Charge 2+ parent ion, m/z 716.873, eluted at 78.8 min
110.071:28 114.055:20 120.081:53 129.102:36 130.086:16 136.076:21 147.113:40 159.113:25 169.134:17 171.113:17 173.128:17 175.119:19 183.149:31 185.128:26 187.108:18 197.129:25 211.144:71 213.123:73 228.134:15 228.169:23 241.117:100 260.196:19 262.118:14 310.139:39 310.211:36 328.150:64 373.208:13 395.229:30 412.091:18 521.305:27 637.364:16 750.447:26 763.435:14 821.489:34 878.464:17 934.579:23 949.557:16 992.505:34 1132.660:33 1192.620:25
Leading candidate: [+26.0157]-VDSLNDEINFLK - 0.85; or none of these - 0.15
Modified residues: an acetaldehyde adduct on the N-terminus | Theoretical neutral mass: 1431.7246 Da | Bonds covered: 8 of 11 | Protein's organism: Homo sapiens | Precursor neutral mass: 1431.731 Da | Order taken from the database: V1-D2, E7-I8, N9-F10
Fragment matches:
- 147.113: y1 +K
- 260.196: y2 +L
- 521.305: y4 +NF
- 763.435: y6 +EI
- 878.464: y7 +D
- 992.505: y8 +N
- 1192.620: y10 +SL
- 241.117: b2 +[+26.0157]-VD
- 328.150: b3 +S
- 129.102: y1-H2O
- 130.086: y1-NH3
- 310.139: b3-H2O
- 213.123: a2
- 228.134: internal LN
- 262.118: internal NF
- 120.081: imm F

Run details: Biological source: Homo sapiens. The proteins had been digested by trypsin. Instrument: Q Exactive HF; fragmentation: HCD.